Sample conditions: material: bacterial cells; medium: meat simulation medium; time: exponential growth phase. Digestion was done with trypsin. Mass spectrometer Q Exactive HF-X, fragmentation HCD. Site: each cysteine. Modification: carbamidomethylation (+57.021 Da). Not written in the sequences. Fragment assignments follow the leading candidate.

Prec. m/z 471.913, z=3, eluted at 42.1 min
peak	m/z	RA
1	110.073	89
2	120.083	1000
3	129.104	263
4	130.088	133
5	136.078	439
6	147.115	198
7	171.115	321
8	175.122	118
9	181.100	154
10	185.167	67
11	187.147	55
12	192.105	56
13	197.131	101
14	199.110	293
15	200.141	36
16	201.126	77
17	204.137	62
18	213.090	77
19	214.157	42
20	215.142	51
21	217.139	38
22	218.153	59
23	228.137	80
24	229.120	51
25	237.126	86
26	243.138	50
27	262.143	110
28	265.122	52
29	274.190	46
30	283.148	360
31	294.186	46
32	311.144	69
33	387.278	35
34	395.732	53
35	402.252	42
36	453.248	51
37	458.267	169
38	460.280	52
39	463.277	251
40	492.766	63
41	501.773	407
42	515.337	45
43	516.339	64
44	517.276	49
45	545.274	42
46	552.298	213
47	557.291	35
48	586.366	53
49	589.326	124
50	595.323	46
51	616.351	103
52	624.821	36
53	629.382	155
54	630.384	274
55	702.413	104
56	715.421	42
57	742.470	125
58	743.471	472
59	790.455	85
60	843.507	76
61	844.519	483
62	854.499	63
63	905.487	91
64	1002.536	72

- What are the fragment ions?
  147.115 y1, 262.143 y2, 458.267 y4, 586.366 y5, 790.455 y7, 395.732 y7^2+, 905.487 y8, 453.248 y8^2+, 1002.536 y9, 501.773 y9^2+, 552.298 y10^2+, 311.144 b2, 129.104 y1-H2O, 130.088 y1-NH3, 715.421 y6-H2O, 492.766 y9-H2O^2+, 624.821 y11-H2O^2+, 283.148 a2, 197.131 internal PV, 213.090 internal PD, 237.126 internal YT-CO, 265.122 internal YT, 120.083 imm. F, 136.078 imm. Y

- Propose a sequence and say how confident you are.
  FYTPDGFKPVDK (99%)
Likely also present: PTINQLVR [z=2] - 175.122 y1, 199.110 b2, 274.190 y2, 387.278 y3, 515.337 y4, 629.382 y5, 742.470 y6